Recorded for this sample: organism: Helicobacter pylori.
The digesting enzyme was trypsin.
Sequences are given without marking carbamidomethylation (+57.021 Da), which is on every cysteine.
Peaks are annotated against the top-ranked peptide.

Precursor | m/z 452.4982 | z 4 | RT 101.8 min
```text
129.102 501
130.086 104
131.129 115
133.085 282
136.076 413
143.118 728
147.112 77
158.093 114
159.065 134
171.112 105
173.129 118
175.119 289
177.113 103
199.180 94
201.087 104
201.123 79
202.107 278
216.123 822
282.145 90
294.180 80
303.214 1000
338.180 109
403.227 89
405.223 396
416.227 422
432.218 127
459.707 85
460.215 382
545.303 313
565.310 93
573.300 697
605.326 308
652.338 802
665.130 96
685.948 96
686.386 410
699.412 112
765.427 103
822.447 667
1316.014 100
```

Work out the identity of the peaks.
143.12 → internal AV-CO
158.09 → y1-NH3
171.11 → internal AV
173.13 → internal IS-CO
175.12 → y1
201.09 → internal EA
201.12 → internal IS
303.21 → y2
432.22 → a4
460.22 → b4
545.30 → a5
565.31 → y4
573.30 → b5
652.34 → y5
686.39 → b6
765.43 → y6
822.45 → y7

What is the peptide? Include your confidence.
SSREILEAVGISFDKR, very high, 99%

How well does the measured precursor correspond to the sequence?
Compared with the calculated m/z (452.4982), the error amounts to +0.1 ppm.

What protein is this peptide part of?
Small ribosomal subunit protein uS13 (rpsM, P56020, Helicobacter pylori), residues 29 to 44.

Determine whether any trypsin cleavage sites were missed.
The chain stayed uncut after R3 and K15, which makes 2.

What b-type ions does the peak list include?
b4, b5 and b6.